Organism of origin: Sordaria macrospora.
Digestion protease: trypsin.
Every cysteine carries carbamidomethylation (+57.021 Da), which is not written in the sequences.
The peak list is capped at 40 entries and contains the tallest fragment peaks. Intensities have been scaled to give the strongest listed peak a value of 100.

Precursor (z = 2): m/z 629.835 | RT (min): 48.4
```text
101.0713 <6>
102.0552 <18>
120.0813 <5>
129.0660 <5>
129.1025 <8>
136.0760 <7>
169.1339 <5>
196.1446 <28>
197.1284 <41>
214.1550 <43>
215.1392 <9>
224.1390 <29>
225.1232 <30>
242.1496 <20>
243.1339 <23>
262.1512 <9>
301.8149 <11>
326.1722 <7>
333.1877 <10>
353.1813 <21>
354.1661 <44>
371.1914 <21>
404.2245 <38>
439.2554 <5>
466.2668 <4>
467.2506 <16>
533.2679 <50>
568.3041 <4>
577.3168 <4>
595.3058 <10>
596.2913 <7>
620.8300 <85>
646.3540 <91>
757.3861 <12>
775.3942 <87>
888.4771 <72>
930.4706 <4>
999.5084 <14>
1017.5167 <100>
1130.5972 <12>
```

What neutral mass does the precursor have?
Applying (m/z − 1.00728) × 2 yields 1257.655 Da.

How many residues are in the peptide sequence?
A total of 11 residues.

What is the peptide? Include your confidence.
QLELELEAARS, probability 0.99

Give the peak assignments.
* 101.0713 = a_1
* 102.0552 = imm. E
* 214.1550 = a_2
* 215.1392 = LE-28 internal
* 224.1390 = b_2-18
* 225.1232 = b_2-17
* 242.1496 = b_2
* 243.1339 = LE internal
* 262.1512 = y_2
* 333.1877 = y_3
* 353.1813 = b_3-18
* 354.1661 = b_3-17
* 371.1914 = b_3
* 404.2245 = y_4
* 466.2668 = b_4-18
* 467.2506 = b_4-17
* 533.2679 = y_5
* 568.3041 = b_10-18^2
* 577.3168 = b_10^2
* 595.3058 = b_5-18
* 596.2913 = b_5-17
* 620.8300 = p-18^2
* 646.3540 = y_6
* 757.3861 = y_7-18
* 775.3942 = y_7
* 888.4771 = y_8
* 999.5084 = y_9-18
* 1017.5167 = y_9
* 1130.5972 = y_10

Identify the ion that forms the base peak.
You are looking at y_9 at m/z 1017.5167, which corresponds to the last 9 residues (ELELEAARS), charge 1+.